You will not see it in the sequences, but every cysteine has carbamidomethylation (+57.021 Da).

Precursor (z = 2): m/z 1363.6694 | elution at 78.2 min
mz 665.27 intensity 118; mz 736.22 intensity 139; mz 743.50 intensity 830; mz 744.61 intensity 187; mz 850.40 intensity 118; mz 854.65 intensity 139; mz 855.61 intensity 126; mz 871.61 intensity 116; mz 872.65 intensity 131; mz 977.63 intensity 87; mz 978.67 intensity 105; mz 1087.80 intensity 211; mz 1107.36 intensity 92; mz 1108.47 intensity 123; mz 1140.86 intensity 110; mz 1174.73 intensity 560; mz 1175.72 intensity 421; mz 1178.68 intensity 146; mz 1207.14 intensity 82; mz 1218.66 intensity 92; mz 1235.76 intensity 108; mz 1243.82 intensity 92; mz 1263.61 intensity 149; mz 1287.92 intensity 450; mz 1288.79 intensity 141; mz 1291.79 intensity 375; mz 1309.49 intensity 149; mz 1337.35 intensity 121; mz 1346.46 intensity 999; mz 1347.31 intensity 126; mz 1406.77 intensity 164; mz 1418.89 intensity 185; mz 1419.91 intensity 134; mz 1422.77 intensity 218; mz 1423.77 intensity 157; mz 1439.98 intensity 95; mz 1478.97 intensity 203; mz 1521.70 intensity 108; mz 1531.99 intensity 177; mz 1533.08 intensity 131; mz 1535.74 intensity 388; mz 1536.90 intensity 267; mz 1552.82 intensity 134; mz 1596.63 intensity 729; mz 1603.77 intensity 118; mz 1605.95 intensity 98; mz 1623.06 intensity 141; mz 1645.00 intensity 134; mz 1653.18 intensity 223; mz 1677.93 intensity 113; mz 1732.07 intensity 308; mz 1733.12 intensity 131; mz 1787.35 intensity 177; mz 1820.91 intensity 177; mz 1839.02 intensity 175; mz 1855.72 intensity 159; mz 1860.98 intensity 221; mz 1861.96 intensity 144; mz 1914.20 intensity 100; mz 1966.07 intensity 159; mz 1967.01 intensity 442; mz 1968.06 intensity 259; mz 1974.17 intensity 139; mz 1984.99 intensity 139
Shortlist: {"QLGMDHALEEALMLSSEQPPLNFR": 0.90}
Elemental formula: C118H188N32O38S2 | Matched intensity: 54% | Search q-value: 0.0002 | Protein match: Uncharacterized protein (Tb10.389.1710, Q389D7) | Protein positions: 102-125 | Species: Trypanosoma brucei | Neutral mass: 2725.324 Da
Ion assignments: 743.50 y6; 871.61 y7; 1087.80 y9; 1174.73 y10; 1287.92 y11; 1418.89 y12; 1531.99 y13; 1732.07 y15; 1860.98 y16; 1974.17 y17; 1439.98 b13; 1552.82 b14; 854.65 y7-NH3; 665.27 b6-NH3; 977.63 b9-H2O; 978.67 b9-NH3; 1178.68 b11-NH3; 1291.79 b12-NH3; 1422.77 b13-NH3; 1623.06 b15-NH3; 1839.02 b17-NH3; 1966.07 b18-H2O; 1967.01 b18-NH3; 744.61 y6 13C; 1175.72 y10 13C; 1288.79 y11 13C; 1419.91 y12 13C; 1423.77 b13-NH3 13C; 1533.08 y13 13C; 1733.12 y15 13C; 1861.96 y16 13C; 1968.06 b18-NH3 13C

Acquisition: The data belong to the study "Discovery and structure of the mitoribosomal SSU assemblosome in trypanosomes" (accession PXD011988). The sample was taken from Trypanosoma brucei brucei TREU927. Recorded for this sample: strain: TREU927; material: affinity-purified mitoribosomal small subunit assembly intermediate. The protease used was trypsin. Instrument for these spectra: LTQ Orbitrap Elite. Fragment m/z values are accurate only to about 0.5.